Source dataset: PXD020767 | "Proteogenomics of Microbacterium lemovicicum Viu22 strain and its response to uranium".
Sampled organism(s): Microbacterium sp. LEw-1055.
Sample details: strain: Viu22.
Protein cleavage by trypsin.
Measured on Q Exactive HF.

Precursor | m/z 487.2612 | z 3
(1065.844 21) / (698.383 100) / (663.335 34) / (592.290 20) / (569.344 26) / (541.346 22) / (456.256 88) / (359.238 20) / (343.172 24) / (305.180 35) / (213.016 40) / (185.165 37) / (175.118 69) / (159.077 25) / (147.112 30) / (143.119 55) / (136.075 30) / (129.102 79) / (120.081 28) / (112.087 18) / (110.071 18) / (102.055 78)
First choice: RGELIEVAASETGK (confidence 0.99)
PTMs: none | Chemical formula: C61H106N18O23 | Precursor error: -4.1 ppm | Precursor neutral mass: 1458.762 Da | Residues whose order the peaks leave open: R1-E3, A9-E11, T12-G13
Annotation: 102.055 (imm. E), 112.087 (imm. R-17), 129.102 (y1-18), 147.112 (y1), 305.180 (y3), 343.172 (b3), 456.256 (b4), 541.346 (a5), 569.344 (b5), 592.290 (y6), 663.335 (y7), 698.383 (b6)